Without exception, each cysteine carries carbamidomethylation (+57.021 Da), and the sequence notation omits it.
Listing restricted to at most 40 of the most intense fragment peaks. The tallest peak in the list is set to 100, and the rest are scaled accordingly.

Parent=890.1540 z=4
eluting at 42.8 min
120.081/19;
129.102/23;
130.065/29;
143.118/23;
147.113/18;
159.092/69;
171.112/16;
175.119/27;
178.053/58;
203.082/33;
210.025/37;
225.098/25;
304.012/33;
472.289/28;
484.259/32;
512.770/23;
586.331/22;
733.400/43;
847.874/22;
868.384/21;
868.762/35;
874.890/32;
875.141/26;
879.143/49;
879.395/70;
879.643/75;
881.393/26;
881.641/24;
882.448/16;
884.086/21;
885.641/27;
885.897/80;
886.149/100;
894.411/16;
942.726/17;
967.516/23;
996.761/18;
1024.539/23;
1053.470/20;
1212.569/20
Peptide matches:
#1 GLTEGLHGFHVHEFGDNTAGCTSAGPHFNPLSR plus a potassium ion in place of a proton (+37.956 Da), site not determined	low
Neutral mass: 3556.587 Da
Ion assignments: 886.15 p-NH3++++ M+1, 885.90 p-NH3++++, 733.40 y6, 484.26 y8++, 472.29 y4, 885.64 p-H2O++++, 175.12 y1, 512.77 y9++, 1024.54 y9, 143.12 a2, 967.52 y8, 586.33 y5, 1053.47 y20++, 120.08 imm(F), 171.11 b2

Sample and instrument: organism=Homo sapiens. Single-cell label-free proteomics compared human oocytes at the germinal vesicle (immature) stage with metaphase II oocytes matured in vitro or in vivo, to describe protein changes during maturation and heterogeneity of in vitro matured oocytes. Several oocytes were often taken from the same donor. Recorded for this sample: material: oocyte (single cell); time: metaphase II; treatment: in vivo maturation. The digestion used trypsin. Spectra from Q Exactive HF, fragmentation method HCD.